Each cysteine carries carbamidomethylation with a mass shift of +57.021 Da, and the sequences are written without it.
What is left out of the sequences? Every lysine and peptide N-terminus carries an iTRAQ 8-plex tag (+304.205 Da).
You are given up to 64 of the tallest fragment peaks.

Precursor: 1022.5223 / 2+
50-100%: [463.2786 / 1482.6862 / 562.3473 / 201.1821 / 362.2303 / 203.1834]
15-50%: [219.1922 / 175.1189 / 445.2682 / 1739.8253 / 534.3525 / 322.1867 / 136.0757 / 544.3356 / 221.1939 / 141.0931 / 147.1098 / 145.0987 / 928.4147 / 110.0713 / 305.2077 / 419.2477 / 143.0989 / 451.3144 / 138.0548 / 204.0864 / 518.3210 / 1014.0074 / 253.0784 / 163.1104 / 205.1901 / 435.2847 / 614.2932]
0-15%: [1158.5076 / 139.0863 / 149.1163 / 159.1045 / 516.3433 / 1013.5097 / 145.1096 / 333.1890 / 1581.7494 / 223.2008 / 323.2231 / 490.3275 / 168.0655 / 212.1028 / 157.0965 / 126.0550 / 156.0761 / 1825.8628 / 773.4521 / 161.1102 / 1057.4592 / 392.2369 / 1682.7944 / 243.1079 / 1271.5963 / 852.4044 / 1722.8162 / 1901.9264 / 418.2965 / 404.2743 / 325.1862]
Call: GTVPNLTEGQEYEFR, almost certain
PTMs: only the fixed ones; Calculated mass: 2043.0216 Da; Precursor error: +4.1 ppm; Explained intensity: 48%; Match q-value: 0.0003; Protein's organism: Penaeus vannamei; Precursor neutral mass: 2043.030 Da; Order not shown by the fragments: P4-N5, G9-E11, Y12-E13
Interpreted peaks:
| m/z | ion |
|---|---|
| 175.1189 | y1 |
| 322.1867 | y2 |
| 614.2932 | y4 |
| 928.4147 | y7 |
| 1057.4592 | y8 |
| 1158.5076 | y9 |
| 1271.5963 | y10 |
| 1482.6862 | y12 |
| 1581.7494 | y13 |
| 1682.7944 | y14 |
| 362.2303 | b1 |
| 463.2786 | b2 |
| 562.3473 | b3 |
| 773.4521 | b5 |
| 445.2682 | b2-H2O |
| 544.3356 | b3-H2O |
| 435.2847 | a2 |
| 534.3525 | a3 |
| 1013.5097 | p-H2O++ |
| 1014.0074 | p-NH3++ |
| 212.1028 | internal-PN |
| 325.1862 | internal-PNL |
| 136.0757 | immonium Y |

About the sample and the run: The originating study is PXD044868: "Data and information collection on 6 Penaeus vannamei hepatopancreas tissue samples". The origin of the sample is Penaeus vannamei. Protease: trypsin. Spectrometer: Q Exactive HF.